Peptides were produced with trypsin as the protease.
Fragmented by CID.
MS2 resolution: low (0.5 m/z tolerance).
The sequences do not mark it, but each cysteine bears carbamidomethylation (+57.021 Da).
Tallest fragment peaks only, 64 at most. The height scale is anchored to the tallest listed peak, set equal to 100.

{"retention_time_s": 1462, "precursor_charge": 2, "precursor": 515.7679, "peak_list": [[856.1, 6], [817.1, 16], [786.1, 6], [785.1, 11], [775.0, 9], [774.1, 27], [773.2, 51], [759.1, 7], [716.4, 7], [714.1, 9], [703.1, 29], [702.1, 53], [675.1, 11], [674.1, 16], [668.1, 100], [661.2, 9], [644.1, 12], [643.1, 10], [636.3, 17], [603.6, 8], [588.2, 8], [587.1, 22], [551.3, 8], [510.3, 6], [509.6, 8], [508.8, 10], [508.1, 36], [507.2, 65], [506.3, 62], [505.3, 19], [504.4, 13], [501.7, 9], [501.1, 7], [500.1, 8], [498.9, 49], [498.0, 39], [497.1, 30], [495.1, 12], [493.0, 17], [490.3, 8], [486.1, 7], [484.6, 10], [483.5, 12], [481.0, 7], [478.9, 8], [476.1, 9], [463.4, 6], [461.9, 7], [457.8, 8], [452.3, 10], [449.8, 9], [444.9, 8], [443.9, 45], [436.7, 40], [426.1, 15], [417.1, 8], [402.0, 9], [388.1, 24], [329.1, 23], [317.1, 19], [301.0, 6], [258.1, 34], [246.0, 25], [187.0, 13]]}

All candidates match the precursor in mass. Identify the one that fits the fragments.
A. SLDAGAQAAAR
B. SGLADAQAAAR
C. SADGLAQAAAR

(B)

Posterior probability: 0.99
Labelled peaks:
- 246.0: y2+
- 258.1: b3+
- 301.0: a4+
- 317.1: y3+
- 329.1: b4+
- 388.1: y4+
- 426.1: b5-H2O+
- 443.9: b5+ or y9++
- 497.1: b6-H2O+
- 506.3: precursor-H2O++
- 587.1: y6+
- 588.2: y6+ isotope
- 643.1: b7+
- 702.1: y7+
- 703.1: y7+ isotope
- 714.1: b8+
- 773.2: y8+
- 774.1: y8+ isotope
- 785.1: b9+
- 786.1: b9+ isotope
- 856.1: b10+